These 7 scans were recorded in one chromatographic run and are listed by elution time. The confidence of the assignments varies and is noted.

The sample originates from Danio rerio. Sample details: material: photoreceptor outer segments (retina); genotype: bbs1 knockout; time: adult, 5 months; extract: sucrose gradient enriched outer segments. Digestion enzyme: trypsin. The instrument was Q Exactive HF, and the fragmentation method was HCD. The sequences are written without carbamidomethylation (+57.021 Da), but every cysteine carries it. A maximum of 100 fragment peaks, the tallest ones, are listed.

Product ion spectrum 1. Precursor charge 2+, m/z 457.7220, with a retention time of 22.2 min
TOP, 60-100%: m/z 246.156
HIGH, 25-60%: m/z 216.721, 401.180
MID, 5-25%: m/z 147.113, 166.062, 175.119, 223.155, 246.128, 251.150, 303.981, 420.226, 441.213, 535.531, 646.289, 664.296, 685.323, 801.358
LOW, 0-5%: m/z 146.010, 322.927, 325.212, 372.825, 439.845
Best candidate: LHEDSWK [0.70]
Measured neutral mass: 913.429 Da
Identified fragments: 147.113 is y1, 223.155 is a2, 251.150 is b2, 401.180 is y6^2+, 420.226 is y3, 646.289 is y5-H2O, 664.296 is y5, 801.358 is y6

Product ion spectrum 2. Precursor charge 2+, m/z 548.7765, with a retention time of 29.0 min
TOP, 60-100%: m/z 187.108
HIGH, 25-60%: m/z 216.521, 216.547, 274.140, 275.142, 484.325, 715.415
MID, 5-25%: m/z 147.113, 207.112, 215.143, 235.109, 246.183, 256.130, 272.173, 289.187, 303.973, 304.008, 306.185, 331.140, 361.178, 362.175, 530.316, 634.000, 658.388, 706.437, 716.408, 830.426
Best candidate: FSM[Oxidation]GGAGAGVVK [0.90]
Calculated mass: 1095.5383 Da
Matched intensity: 18%
Measured neutral mass: 1095.538 Da
Identified fragments: 147.113 is y1, 207.112 is a2, 235.109 is b2, 246.183 is y2, 658.388 is y8, 715.415 is y9

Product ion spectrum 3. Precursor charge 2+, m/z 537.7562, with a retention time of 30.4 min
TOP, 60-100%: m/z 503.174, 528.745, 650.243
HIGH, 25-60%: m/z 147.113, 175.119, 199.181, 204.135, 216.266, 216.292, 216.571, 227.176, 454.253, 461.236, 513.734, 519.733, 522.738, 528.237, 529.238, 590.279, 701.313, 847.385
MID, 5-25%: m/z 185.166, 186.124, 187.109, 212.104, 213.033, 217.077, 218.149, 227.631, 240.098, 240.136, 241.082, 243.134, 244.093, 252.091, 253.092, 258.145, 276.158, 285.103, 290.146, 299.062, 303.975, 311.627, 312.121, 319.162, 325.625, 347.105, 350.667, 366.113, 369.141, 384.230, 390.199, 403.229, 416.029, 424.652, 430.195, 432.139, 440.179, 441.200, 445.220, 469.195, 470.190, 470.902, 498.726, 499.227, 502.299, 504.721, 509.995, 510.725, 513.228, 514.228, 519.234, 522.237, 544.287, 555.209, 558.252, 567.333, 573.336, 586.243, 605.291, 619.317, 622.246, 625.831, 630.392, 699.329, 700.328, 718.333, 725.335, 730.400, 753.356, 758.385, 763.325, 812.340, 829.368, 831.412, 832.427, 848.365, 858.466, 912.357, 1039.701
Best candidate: QDEEAVLDR [0.80]
Measured neutral mass: 1073.498 Da
Identified fragments: 175.119 is y1, 244.093 is b2, 290.146 is y2, 403.229 is y3, 502.299 is y4, 529.238 is prec-NH3^2+, 555.209 is b5-H2O, 573.336 is y5
Looks chimeric with: HM[Oxidation]M[Oxidation]AFIEQEANEK, 3+, precursor 537.24. Ions: 147.113 is y1, 276.158 is y2, 285.103 is b2, 390.199 is y3, 432.139 is b3, 461.236 is y4, 503.174 is b4, 590.279 is y5, 650.243 is b5, 718.333 is y6, 763.325 is b6, 847.385 is y7

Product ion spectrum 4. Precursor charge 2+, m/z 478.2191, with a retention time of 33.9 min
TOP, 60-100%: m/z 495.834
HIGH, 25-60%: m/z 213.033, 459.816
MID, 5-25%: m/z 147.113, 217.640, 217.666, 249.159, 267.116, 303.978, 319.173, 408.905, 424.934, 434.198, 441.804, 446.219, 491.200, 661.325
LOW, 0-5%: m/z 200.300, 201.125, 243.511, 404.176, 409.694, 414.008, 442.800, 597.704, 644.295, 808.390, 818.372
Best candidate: M[Oxidation]FNIDSGR [0.90]
Calculated mass: 954.4229 Da
Matched intensity: 18%
Measured neutral mass: 954.424 Da
Identified fragments: 267.116 is a2, 319.173 is y3, 434.198 is y4, 446.219 is prec-CH4SO^2+, 644.295 is y6-NH3, 661.325 is y6, 808.390 is y7

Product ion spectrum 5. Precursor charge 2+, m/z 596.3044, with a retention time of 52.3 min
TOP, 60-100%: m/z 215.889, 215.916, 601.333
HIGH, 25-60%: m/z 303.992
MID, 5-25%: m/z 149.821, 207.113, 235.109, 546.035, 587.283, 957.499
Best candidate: YAENLPSLER [0.60]
Measured neutral mass: 1190.594 Da
Identified fragments: 207.113 is a2, 235.109 is b2, 601.333 is y5, 957.499 is y8

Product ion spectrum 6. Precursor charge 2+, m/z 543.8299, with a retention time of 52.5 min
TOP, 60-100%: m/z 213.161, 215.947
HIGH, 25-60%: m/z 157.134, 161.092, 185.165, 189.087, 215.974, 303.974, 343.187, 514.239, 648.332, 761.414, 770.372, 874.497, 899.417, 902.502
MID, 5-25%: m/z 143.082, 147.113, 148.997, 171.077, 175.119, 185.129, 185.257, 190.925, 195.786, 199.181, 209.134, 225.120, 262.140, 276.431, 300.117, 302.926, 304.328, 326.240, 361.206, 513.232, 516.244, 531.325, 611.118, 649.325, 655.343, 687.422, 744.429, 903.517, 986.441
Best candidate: VLIIGNSSVGK [0.75]
Measured neutral mass: 1085.645 Da
Identified fragments: 147.113 is y1, 185.165 is a2, 213.161 is b2, 326.240 is b3, 648.332 is y7, 761.414 is y8, 874.497 is y9
Looks chimeric with: TSEDFFVDK, 2+, precursor 544.25. Ions: 189.087 is b2, 262.140 is y2, 361.206 is y3, 655.343 is y5, 770.372 is y6, 899.417 is y7, 986.441 is y8

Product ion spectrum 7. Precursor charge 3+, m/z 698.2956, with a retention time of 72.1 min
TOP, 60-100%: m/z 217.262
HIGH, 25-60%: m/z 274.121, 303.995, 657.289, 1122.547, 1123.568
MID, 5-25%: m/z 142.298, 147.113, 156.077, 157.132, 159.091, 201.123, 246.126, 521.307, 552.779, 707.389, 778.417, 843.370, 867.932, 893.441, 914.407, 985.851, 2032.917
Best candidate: no peptide assigned
Measured neutral mass: 2091.865 Da